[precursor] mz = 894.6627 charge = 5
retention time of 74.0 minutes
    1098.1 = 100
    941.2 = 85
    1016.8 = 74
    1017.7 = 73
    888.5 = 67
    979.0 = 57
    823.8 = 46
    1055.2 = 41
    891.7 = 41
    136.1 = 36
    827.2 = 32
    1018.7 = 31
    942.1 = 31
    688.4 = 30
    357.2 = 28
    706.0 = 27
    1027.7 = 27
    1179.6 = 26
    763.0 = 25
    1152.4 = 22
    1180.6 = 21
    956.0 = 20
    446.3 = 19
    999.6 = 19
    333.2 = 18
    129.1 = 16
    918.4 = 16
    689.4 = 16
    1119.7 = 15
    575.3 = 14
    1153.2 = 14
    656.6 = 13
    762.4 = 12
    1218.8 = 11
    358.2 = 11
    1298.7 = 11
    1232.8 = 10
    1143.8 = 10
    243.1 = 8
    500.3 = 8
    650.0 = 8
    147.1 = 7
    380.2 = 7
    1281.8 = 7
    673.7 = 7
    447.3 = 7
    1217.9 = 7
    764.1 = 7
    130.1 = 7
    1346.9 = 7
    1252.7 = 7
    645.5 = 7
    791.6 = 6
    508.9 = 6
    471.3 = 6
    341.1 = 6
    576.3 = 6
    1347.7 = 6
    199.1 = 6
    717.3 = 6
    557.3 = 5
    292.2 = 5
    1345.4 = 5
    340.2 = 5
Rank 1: KLDPAQSASRENLLEEQGSIALRQGQIDNQYQSLLELGEK
Probability correct: 0.99
Modified residues: none
Chemical formula: C190H314N56O68
Precursor error: -1.4 ppm
Matched intensity: 53%
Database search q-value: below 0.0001
Protein match: Isoform 2 of Spectrin alpha chain, non-erythrocytic 1 (Sptan1, P16546-2)
Residues: 1023-1062
Protein's organism: Mus musculus
Assigned peaks: {"y1": 147.1, "y3": 333.2, "y4": 446.3, "y5": 575.3, "y6": 688.4, "y8": 888.5, "y9^2+": 508.9, "y10": 1179.6, "y20^2+": 1152.4, "b3": 357.2, "b13^2+": 706.0, "b14^2+": 762.4, "b15^2+": 827.2, "b17^2+": 956.0, "b19^2+": 1027.7, "b21^2+": 1119.7, "b25^2+": 1346.9, "b26^3+": 941.2, "b29^3+": 1055.2, "y1-H2O": 129.1, "y5-H2O": 557.3, "y9-NH3": 999.6, "b3-NH3": 340.2, "b28^3+ or y9": 1016.8, "immonium Y": 136.1, "y4 isotope": 447.3, "y5 isotope": 576.3, "y6 isotope": 689.4, "y10 isotope": 1180.6}

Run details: The biological source of the sample is Mus musculus. Recorded for this sample: strain: TX1072 female embryonic stem cell line or derived clone; material: embryonic stem cell nuclear extract; extract: anti-FLAG immunoprecipitation, on-bead digest. Enzyme used for proteolysis: trypsin. Fragmentation by HCD; spectra measured on Orbitrap Fusion. MS2 resolution: low (0.5 m/z tolerance).